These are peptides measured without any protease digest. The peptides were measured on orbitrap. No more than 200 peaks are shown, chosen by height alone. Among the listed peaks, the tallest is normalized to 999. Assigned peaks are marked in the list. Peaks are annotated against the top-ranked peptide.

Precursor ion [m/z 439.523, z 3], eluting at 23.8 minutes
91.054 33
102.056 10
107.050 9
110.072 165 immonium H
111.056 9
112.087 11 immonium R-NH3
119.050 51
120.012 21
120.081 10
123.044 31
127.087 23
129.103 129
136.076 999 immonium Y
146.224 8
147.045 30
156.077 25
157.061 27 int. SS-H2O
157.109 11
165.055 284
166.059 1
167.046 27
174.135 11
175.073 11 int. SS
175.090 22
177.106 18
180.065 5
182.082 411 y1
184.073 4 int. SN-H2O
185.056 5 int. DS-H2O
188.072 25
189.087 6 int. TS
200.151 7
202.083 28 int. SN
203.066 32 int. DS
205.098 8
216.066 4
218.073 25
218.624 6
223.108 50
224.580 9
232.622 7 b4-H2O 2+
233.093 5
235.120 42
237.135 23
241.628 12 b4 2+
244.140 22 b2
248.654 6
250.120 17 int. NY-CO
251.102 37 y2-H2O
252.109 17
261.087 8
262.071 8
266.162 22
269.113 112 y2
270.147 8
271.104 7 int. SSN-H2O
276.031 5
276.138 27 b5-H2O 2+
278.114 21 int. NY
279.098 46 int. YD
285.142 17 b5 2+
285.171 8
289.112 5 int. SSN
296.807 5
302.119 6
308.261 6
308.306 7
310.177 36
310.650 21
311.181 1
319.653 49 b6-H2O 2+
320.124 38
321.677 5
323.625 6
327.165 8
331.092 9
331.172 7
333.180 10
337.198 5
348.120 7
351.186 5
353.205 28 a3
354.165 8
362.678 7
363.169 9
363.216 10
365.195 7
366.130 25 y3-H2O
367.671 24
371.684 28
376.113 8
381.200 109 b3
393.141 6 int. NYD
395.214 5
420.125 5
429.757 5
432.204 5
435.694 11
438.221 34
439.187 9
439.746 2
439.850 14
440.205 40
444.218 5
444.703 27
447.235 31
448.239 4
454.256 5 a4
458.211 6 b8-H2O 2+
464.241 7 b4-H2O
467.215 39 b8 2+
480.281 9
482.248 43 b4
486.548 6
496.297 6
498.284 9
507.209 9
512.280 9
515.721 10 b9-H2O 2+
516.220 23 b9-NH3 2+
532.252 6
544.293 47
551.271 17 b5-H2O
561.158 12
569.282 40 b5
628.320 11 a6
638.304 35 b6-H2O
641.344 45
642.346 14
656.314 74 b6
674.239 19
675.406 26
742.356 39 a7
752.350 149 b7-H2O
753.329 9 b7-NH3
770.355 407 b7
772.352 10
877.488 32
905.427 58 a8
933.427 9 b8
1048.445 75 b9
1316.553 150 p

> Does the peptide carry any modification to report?
The answer is no.

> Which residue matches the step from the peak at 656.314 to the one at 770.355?
They sit 114.041 apart, and that matches asparagine (N) (residue mass 114.043).

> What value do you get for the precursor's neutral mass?
M = (m/z − 1.00728) × 3 = 1315.547 Da.

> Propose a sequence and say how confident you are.
RSHTSSNYDSY, probability 99%

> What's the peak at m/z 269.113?
Peak m/z 269.113 -> y2: the last 2 residues (SY), charge 1+.

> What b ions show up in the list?
b2, b3, b4, b5, b6, b7, b8 and b9.

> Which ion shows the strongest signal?
The signal at m/z 136.076 corresponds to immonium Y, namely the immonium ion of tyrosine.

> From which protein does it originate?
Cyclin-dependent kinase 12 (CDK12, Q9NYV4), residues 252 to 262.